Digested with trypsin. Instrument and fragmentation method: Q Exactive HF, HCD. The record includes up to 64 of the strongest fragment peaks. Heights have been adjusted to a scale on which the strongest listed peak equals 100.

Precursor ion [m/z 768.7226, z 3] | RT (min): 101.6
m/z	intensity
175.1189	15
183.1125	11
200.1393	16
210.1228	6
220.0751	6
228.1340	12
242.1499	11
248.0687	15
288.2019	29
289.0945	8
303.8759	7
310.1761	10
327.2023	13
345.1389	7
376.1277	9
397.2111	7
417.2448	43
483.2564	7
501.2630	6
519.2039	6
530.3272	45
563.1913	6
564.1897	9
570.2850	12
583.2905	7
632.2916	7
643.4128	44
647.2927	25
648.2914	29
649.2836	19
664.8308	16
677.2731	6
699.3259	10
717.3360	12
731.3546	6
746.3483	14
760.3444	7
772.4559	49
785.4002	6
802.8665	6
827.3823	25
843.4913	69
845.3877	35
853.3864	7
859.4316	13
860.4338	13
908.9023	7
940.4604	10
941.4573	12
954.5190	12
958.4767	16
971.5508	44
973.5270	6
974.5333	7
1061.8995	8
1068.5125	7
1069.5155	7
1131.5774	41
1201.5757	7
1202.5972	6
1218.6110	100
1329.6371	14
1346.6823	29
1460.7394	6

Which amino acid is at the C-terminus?
That is arginine (R).

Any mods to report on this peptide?
Yes, record carbamidomethylation on C12.

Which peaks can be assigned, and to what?
175.1189 (y1) | 200.1393 (a2) | 210.1228 (b2-H2O) | 220.0751 (int SC(cam)-CO) | 228.1340 (b2) | 242.1499 (int QL) | 248.0687 (int SC(cam)) | 288.2019 (y2) | 289.0945 (int C(cam)Q) | 310.1761 (b3-NH3) | 327.2023 (b3) | 345.1389 (int SEQ) | 376.1277 (int QSC(cam)) | 397.2111 (b4-NH3) | 417.2448 (y3) | 483.2564 (b5-H2O) | 501.2630 (b5) | 530.3272 (y4) | 570.2850 (b6-H2O) | 643.4128 (y5) | 664.8308 (y11-H2O^2) | 699.3259 (b7-H2O) | 717.3360 (b7) | 772.4559 (y6) | 785.4002 (y13-H2O^2) | 827.3823 (b8-H2O) | 843.4913 (y7) | 845.3877 (b8) | 940.4604 (b9-H2O) | 941.4573 (b9-NH3) | 954.5190 (y8-NH3) | 958.4767 (b9) | 971.5508 (y8) | 1069.5155 (b10-NH3) | 1131.5774 (y9) | 1201.5757 (y10-NH3) | 1218.6110 (y10) | 1329.6371 (y11-NH3) | 1346.6823 (y11)

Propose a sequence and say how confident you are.
QVVSSSEQLQSC(cam)QAEIIELR, confident, 99%

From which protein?
Keratin, type I cuticular Ha1 (Krt31, Q61765, Mus musculus), residues 257 to 276; number of other genes with the same peptide: 3.

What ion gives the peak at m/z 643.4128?
You are looking at y5 at m/z 643.4128, which corresponds to the last 5 residues (IIELR), charge 1+.

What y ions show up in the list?
y1, y2, y3, y4, y5, y6, y7, y8, y9, y10 and y11.

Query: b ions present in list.
b2, b3, b5, b7, b8 and b9.